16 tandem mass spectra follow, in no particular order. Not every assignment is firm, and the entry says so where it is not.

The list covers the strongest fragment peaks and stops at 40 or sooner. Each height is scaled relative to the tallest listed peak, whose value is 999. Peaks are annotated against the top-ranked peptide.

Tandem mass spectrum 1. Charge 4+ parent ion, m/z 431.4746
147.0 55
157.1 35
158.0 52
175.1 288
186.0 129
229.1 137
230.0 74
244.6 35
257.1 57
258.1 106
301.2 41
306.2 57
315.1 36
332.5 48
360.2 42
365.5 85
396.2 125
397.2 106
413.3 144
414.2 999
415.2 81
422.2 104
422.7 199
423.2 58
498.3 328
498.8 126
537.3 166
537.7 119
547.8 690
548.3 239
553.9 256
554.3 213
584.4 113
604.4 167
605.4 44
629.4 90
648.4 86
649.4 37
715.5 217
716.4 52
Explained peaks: y9++ = 498.3, y10++ +V = 547.8, y11++ +L = 604.4, y15+++ = 537.3, b3 +LSN = 315.1, b6 +NSL = 629.4
Peptide candidates:
1. LSNNSLVTIHHSDAKS - good
Molecular formula: C72H119N23O26 | Monoisotopic mass: 1721.8697 Da | Mass error: -0.2 ppm | Source protein: Efflux transporter periplasmic adaptor subunit (BAE27_10800, A0A1E7YVL3) | Residues: 349-364

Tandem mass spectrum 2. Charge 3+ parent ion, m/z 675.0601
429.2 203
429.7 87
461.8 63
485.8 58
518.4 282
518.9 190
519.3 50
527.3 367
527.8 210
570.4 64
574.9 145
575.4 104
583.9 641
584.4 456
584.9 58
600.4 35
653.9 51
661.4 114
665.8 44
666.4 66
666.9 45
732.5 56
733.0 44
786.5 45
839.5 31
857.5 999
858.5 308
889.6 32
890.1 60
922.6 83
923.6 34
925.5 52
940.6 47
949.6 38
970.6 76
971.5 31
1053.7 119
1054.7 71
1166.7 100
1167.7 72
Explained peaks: y6 = 661.4, y8 +PV = 857.5, y8++ = 429.2, y9 +L = 970.6, y9++ = 485.8, b9 = 940.6, b10 +L = 1053.7, b10++ = 527.3, b11 +L = 1166.7, b11++ = 583.9, b14++ +PVT = 732.5, b17++ +ENA = 889.6, y8-H2O = 839.5, b9-H2O = 922.6, b9-H2O++ = 461.8, b10-H2O++ = 518.4, b11-H2O++ = 574.9, y8 isotope = 858.5, y9 isotope = 971.5, b10 isotope = 1054.7, b11 isotope = 1167.7
Peptide candidates:
1. ATIRNLALSLLPVTENAAR - good
Molecular formula: C88H155N27O27 | Monoisotopic mass: 2022.1586 Da | Mass error: -0.1 ppm | Source protein: Fructose-1,6-bisphosphatase (BAE27_14775, A0A1E7YJ03) | Residues: 2-20

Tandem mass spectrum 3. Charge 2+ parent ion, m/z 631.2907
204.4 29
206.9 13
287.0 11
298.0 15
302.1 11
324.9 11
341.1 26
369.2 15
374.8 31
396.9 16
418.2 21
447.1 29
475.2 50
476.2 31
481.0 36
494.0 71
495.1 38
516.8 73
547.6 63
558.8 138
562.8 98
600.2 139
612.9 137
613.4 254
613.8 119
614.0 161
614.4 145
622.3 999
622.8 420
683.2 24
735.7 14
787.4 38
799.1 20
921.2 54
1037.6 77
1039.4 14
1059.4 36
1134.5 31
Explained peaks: y2 +GK = 204.4, y3 +H = 341.1, y7 = 787.4, y9 +LH = 1037.6, y10++ +S = 562.8, b4 = 475.2, b8 = 921.2, a4 = 447.1, prec-H2O++ = 622.3
Peptide candidates:
1. HSLHMEGEHGK - firm
Molecular formula: C52H80N18O17S | Monoisotopic mass: 1260.5670 Da | Mass error: -0.1 ppm | Source protein: Pyridine nucleotide-disulfide oxidoreductase (BAE27_14020, A0A1E7YZ70) | Residues: 271-281

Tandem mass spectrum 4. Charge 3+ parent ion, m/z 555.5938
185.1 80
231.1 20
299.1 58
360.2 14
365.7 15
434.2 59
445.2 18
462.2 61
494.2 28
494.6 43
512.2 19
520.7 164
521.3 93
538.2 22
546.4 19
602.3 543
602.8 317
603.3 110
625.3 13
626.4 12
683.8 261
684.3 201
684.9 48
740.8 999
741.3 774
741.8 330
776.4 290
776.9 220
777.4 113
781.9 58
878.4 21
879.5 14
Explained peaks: y8++ = 520.7, y9++ +Y = 602.3, y10++ +Y = 683.8, y11++ +N = 740.8, y11+++ = 494.2, y12++ +A = 776.4, b2 +IA = 185.1, b3 +N = 299.1, b4 +Y = 462.2, b5 +Y = 625.3, a4 = 434.2
Peptide candidates:
1. IANYYGC(cam)MYTRPR - good
Molecular formula: C73H109N21O20S2 | Monoisotopic mass: 1663.7599 Da | Mass error: -0.2 ppm

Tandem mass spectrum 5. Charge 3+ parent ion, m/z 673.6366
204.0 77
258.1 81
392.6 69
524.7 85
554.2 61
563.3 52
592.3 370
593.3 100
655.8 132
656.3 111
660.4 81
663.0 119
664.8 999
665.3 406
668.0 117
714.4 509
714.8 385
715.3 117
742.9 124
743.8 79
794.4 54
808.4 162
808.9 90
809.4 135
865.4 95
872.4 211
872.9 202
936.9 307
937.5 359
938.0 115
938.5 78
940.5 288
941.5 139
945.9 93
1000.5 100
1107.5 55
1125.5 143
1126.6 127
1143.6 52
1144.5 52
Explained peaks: y5 = 592.3, y8 +SAD = 865.4, b6++ = 392.6, b12++ = 714.4, b13++ +G = 742.9, b14++ +M = 808.4, b15++ +Q = 872.4, b16++ +E = 936.9, y2-H2O = 258.1, prec-H2O+++ = 668.0, y5 isotope = 593.3
Peptide candidates:
1. (ac)-ARENRDNQQSADGMQEK - firm
Molecular formula: C77H127N29O33S | Monoisotopic mass: 2017.8872 Da | Mass error: +0.4 ppm | Source protein: Small ribosomal subunit protein uS5 (rpsE, A0A1E7YTW7) | Residues: 2-18

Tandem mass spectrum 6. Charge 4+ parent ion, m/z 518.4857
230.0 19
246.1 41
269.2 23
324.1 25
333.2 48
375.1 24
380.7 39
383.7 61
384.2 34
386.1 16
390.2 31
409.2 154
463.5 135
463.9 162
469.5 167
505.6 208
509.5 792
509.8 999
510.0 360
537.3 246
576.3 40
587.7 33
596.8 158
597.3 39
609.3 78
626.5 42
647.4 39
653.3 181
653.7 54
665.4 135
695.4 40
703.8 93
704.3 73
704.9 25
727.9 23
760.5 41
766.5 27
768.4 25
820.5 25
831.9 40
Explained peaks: y3 +YAR = 409.2, y4 +Q = 537.3, y4++ = 269.2, y5 +Q = 665.4, y5++ = 333.2, y6 +T = 766.5, y6++ = 383.7, b13++ = 596.8, b14++ +L = 653.3, b15++ +T = 703.8, b15+++ = 469.5, b17++ +QQ = 831.9
Peptide candidates:
1. ESGHGGGHEDSAALTQQYAR - good
Molecular formula: C84H127N29O33 | Monoisotopic mass: 2069.9151 Da | Mass error: -0.7 ppm | Source protein: 30S ribosomal protein S1 (BAE27_06585, A0A1E7YN56) | Residues: 529-548

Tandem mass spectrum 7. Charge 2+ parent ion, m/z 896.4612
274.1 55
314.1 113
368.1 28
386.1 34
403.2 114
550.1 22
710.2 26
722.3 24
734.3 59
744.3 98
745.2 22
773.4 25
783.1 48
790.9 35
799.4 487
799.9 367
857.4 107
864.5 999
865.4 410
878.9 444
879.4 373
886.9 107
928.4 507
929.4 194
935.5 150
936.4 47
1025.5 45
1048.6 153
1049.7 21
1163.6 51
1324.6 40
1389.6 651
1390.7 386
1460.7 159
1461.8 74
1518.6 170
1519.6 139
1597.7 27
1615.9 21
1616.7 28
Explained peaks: y2 +VR = 274.1, y8 = 864.5, y9 +A = 935.5, y10 +L = 1048.6, y11 +D = 1163.6, y13 +PE = 1389.6, y14 +A = 1460.7, y15 +H = 1597.7, y15++ = 799.4, b4 = 403.2, b7 +PED = 744.3, b8 +L = 857.4, b9 +A = 928.4, b10 +P = 1025.5, b15 = 1518.6, b3-H2O = 314.1, b4-NH3 = 386.1, b7 isotope = 745.2, y8 isotope = 865.4, b9 isotope = 929.4, y9 isotope = 936.4, y10 isotope = 1049.7, y13 isotope = 1390.7, y14 isotope = 1461.8, b15 isotope = 1519.6
Peptide candidates:
1. GHHAPEDLAPPPAIDVR - firm
Molecular formula: C79H122N24O24 | Monoisotopic mass: 1790.9064 Da | Mass error: +0.8 ppm | Source protein: Phospholipid-binding protein (BAE27_00820, A0A1E7YT17) | Residues: 139-155

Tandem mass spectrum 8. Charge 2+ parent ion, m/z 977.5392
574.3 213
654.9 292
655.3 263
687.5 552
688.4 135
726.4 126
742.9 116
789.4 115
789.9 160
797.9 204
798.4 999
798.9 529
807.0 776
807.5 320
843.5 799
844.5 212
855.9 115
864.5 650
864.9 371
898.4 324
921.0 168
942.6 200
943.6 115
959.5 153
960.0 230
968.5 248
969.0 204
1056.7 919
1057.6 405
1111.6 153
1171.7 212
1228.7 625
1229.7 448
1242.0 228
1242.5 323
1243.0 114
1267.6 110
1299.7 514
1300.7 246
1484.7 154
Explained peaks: y5 = 574.3, y6 +L = 687.5, y8 +GV = 843.5, y9 +V = 942.6, y10 +N = 1056.7, y11 +D = 1171.7, y12 +G = 1228.7, y13 +A = 1299.7, y15 +GQ = 1484.7, y15++ = 742.9, y16++ +Q = 807.0, y17++ +D = 864.5, y18++ +L = 921.0, b6 = 655.3, b7 +A = 726.4, b9 +GD = 898.4, b11 +NV = 1111.6, b13 +GV = 1267.6, y16-H2O++ = 797.9, prec-H2O++ = 968.5, y6 isotope = 688.4, y8 isotope = 844.5, y9 isotope = 943.6, y10 isotope = 1057.6, y12 isotope = 1229.7, y13 isotope = 1300.7
Peptide candidates:
1. ILDQGQAGDNVGVLLRGTK - firm
Molecular formula: C83H144N26O28 | Monoisotopic mass: 1953.0643 Da | Mass error: -0.3 ppm | Source protein: Elongation factor Tu (tuf, A0A1E7YQP0) | Residues: 267-285

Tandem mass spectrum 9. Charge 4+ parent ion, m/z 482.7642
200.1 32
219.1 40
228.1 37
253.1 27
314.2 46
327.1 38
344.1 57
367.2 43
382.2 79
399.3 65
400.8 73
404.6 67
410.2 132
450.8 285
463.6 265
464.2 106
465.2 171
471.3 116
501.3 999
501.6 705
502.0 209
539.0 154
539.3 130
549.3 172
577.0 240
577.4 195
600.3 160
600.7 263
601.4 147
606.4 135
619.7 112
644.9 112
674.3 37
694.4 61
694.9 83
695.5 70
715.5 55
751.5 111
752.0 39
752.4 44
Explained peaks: y13++ = 751.5, y13+++ = 501.3, y14+++ +I = 539.3, y15+++ +N = 577.4, y16+++ +A = 600.7, b3 +AGA = 200.1, b4 +N = 314.2, b5-NH3 = 410.2, a5 = 399.3, y12++ or b14++ = 694.9
Peptide candidates:
1. AGANIITVHPEATIHLDR - good
Molecular formula: C84H138N26O26 | Monoisotopic mass: 1927.0276 Da | Mass error: +0.1 ppm | Source protein: Ribulose-phosphate 3-epimerase (rpe, A0A1E7YWP6) | Residues: 83-100

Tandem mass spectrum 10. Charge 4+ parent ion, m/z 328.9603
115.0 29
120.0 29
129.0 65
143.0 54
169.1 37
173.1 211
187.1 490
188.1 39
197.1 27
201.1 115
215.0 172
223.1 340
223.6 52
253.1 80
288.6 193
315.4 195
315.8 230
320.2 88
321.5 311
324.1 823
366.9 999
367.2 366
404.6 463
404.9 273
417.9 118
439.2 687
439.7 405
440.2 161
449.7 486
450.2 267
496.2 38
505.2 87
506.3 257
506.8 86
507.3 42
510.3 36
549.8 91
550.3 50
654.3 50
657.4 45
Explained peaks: y4++ = 223.1, y6 +PD = 657.4, y8++ +IK = 449.7, y9++ +I = 506.3, y10++ +S = 549.8, y10+++ = 366.9, y11+++ +L = 404.6, b2 +TL = 215.0, b2-H2O = 197.1, b5-H2O = 510.3, a2 = 187.1
Peptide candidates:
1. TLSIIKPDAVKK - firm
Molecular formula: C60H109N15O17 | Monoisotopic mass: 1311.8126 Da | Mass error: -0.4 ppm | Source protein: Nucleoside diphosphate kinase (ndk, A0A1E7YTN7) | Residues: 6-17

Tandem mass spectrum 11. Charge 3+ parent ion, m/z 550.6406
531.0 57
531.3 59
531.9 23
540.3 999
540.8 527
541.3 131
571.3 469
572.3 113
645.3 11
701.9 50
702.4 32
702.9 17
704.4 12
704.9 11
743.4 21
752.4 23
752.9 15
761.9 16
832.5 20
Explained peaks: y9++ = 540.3, b5 = 571.3, b12++ = 701.9, b13++ +T = 752.4, y9-H2O++ = 531.3, b13-H2O++ = 743.4, b5 isotope = 572.3
Peptide candidates:
1. TVRVDHRDNPVLTK - good
Molecular formula: C70H120N24O22 | Monoisotopic mass: 1648.9009 Da | Mass error: -0.6 ppm

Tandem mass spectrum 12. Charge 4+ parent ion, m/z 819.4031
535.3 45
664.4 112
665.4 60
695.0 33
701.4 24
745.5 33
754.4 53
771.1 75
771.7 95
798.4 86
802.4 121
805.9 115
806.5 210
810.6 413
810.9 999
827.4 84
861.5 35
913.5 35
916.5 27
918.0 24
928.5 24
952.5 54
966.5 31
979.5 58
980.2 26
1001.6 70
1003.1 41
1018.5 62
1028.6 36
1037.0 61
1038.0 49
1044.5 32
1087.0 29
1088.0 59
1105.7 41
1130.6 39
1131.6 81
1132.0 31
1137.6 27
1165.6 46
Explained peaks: y5 = 535.3, y6 +E = 664.4, y7 +Y = 827.4, y8 +T = 928.5, b10 = 1105.7, b18++ = 1003.1, b20++ +PA = 1087.0, b21++ +S = 1130.6, b23-H2O+++ = 810.9, y6 isotope = 665.4
Peptide candidates:
1. GVFAYNDKPLVSIDFNHSPASSTYESSLTK - good
Molecular formula: C147H220N36O49 | Monoisotopic mass: 3273.5830 Da | Mass error: +0.1 ppm | Source protein: Type I glyceraldehyde-3-phosphate dehydrogenase (BAE27_14765, A0A1E7YJ75) | Residues: 275-304

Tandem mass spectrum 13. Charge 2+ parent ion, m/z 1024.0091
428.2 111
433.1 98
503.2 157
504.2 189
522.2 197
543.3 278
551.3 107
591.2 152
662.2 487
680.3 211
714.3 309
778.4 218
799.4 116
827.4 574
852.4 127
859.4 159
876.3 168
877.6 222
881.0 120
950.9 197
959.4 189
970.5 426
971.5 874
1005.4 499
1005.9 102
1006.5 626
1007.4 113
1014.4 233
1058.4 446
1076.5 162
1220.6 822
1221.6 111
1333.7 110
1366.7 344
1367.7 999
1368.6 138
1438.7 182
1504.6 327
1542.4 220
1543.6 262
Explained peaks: y5 = 543.3, y8 +GHD = 852.4, y12 = 1220.6, y13 +I = 1333.7, b6 = 714.3, b7 +I = 827.4, b14 = 1504.6, b18++ = 950.9, y4-H2O = 428.2, a7 = 799.4, y12 isotope = 1221.6
Peptide candidates:
1. AYGWHVIPGVDGHDPEAVK - good
Molecular formula: C94H135N25O27 | Monoisotopic mass: 2045.9959 Da | Mass error: +3.8 ppm | Source protein: Transketolase (BAE27_14770, A0A1E7YWH2) | Residues: 208-226

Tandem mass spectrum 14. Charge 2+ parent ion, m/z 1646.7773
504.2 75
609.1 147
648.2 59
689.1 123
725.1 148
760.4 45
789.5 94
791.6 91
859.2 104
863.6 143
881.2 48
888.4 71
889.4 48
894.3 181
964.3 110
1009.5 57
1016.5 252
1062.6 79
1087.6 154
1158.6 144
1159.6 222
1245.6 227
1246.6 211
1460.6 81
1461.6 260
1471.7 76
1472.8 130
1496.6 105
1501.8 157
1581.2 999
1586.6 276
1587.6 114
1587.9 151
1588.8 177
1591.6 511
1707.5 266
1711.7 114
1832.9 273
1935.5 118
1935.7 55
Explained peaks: y4 = 504.2, y7 +AVD = 789.5, y8 +V = 888.4, y10 +GA = 1016.5, y11 +A = 1087.6, y12 +A = 1158.6, y13 +S = 1245.6, y15 +LL = 1471.7, y18 +MDD = 1832.9, y29++ = 1496.6, b14 = 1460.6, b15 +M = 1591.6, y8 isotope = 889.4, y13 isotope = 1246.6
Peptide candidates:
1. DQGPGSESSYAPHFMDDLLSAAGAVAVDFPLK - good
Molecular formula: C146H218N36O49S | Monoisotopic mass: 3291.5394 Da | Mass error: +0.2 ppm

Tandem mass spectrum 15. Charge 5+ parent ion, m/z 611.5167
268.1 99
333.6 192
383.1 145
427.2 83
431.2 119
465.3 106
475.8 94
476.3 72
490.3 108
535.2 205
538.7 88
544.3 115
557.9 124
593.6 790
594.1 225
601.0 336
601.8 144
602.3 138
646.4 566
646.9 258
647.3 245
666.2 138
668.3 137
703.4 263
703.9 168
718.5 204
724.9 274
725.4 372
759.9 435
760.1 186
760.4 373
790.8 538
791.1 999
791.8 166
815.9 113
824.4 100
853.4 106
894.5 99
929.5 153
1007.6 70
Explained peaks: y8 = 929.5, y8++ = 465.3, y11++ +PQH = 646.4, y13++ +IN = 759.9, y14++ +E = 824.4, y21+++ = 791.1, b13++ = 703.9, b5-H2O = 535.2, b6-H2O = 666.2
Peptide candidates:
1. QTGHEMPSSKPILEINPQHPMLAQIEK - good
Molecular formula: C133H217N37O41S2 | Monoisotopic mass: 3052.5474 Da | Mass error: -0.1 ppm | Source protein: Chaperone protein HtpG (htpG, A0A1E7YLV1) | Residues: 557-583

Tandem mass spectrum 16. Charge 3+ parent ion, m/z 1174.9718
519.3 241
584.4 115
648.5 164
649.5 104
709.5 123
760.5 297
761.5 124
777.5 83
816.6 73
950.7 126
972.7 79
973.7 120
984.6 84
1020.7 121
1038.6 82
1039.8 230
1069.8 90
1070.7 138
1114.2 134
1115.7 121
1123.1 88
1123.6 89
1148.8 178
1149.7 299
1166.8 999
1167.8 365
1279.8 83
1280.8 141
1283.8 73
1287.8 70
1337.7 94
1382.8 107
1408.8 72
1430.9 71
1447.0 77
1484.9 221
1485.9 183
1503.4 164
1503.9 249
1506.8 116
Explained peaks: y8 = 760.5, y10 +LV = 972.7, y11 +P = 1069.8, y12 +P = 1166.8, y13 +L = 1279.8, b10 = 950.7, b15 = 1484.9, y12-H2O = 1148.8, y12-NH3 = 1149.7, y5 or b11++ = 519.3, y8 isotope = 761.5, y12 isotope = 1167.8, b15 isotope = 1485.9
Peptide candidates:
1. AGIKPGDVIVSFDGQPVYNSAQLPPLVGALPAGFK - tentative

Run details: In terms of species, the sample is from Acidithiobacillus caldus. Digestion of the proteins employed trypsin. The data come from LTQ Orbitrap Elite. Fragments were measured at unit resolution, so match them within 0.5 m/z.